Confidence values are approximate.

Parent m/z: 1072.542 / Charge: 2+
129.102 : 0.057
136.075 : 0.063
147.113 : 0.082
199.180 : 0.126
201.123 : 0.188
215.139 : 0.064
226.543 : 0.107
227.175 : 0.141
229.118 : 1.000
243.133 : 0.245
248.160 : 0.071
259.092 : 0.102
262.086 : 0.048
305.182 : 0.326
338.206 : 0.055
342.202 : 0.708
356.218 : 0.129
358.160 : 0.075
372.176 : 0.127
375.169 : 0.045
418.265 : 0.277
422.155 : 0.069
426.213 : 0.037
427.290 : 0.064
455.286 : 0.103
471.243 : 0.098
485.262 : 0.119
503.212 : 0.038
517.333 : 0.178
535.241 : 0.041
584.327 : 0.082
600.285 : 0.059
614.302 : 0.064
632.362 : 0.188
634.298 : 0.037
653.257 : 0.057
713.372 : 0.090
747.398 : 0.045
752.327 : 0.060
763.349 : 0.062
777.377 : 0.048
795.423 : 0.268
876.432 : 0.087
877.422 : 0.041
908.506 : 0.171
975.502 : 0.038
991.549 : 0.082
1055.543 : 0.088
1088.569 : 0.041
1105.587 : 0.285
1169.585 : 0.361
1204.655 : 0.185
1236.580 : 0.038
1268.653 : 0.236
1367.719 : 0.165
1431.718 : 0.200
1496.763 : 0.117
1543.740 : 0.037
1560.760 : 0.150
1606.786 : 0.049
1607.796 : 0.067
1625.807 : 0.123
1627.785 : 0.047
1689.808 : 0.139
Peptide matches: {"VELLEEYVNM[Oxidation]IYDVLGTK": "near certain, 99%"}
Modified residues: oxidation on M10
Matched intensity: 88%
Bond coverage: 16 of 17
Protein: S-layer protein (Ferpe_1923, H9UEM9)
Taxon: Fervidobacterium pennivorans
Measured neutral mass: 2143.069 Da
Assignments:
229.118 → b2
342.202 → b3
1169.585 → y10
305.182 → y3
1105.587 → y10-64
418.265 → y4
795.423 → y7
243.133 → EL internal
1268.653 → y11
1431.718 → y12
632.362 → y6
201.123 → a2
1204.655 → y11-64
517.333 → y5
908.506 → y8
1367.719 → y12-64
1560.760 → y13
227.175 → LL internal
1689.808 → y14
356.218 → ELL internal
372.176 → LEE internal
199.180 → LL-28 internal
1625.807 → y14-64
485.262 → ELLE internal
1496.763 → y13-64
455.286 → b4
259.092 → EE internal
713.372 → b6
1055.543 → y9
876.432 → b7
147.113 → y1
584.327 → b5
991.549 → y9-64
248.160 → y2
422.155 → EEY internal
215.139 → EL-28 internal
427.290 → a4
136.075 → Imm-Y
129.102 → y1-18
338.206 → ELL-18 internal
262.086 → NM[Oxidation] internal
375.169 → NM[Oxidation]I internal
535.241 → LEEY internal
1236.580 → b10
975.502 → b8
1543.740 → y13-17

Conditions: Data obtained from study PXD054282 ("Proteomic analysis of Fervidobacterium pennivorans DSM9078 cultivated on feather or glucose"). The sample was sourced from Fervidobacterium pennivorans DSM 9078. Sample details: strain: DSM 9078; genome: CP003260. Digested with trypsin. Instrument | Orbitrap Exploris 480.